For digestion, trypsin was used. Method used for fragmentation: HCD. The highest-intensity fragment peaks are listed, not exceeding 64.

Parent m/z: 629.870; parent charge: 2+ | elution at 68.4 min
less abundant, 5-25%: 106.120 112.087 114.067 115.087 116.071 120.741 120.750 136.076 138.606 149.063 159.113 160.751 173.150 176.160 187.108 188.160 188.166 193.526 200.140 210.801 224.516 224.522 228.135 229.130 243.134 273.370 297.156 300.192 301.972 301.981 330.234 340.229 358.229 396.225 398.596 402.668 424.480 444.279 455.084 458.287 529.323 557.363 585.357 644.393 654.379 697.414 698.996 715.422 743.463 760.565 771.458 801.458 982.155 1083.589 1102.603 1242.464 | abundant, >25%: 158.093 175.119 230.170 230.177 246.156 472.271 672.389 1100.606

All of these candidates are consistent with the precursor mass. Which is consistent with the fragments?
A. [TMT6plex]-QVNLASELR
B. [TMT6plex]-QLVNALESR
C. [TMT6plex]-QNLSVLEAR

[TMT6plex]-QNLSVLEAR, option C. b and y ion matches: 2 for A, 2 for B and 7 for C.

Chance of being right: 0.99
Peak identities:
y1	175.119
tag ion	230.170
y2	246.156
b4	672.389
b2	472.271
y1-NH3	158.093
b3	585.357
b1	358.229
b5	771.458
a1	330.234
b4-H2O	654.379
y2-NH3	229.130
int(NL)	228.135
int(SV)	187.108
a5	743.463
Imm-R-NH3	112.087
a3	557.363
a4	644.393
int(LSV)	300.192
a2	444.279
int(NL-CO)	200.140
int(SV-CO)	159.113
int(LE)	243.134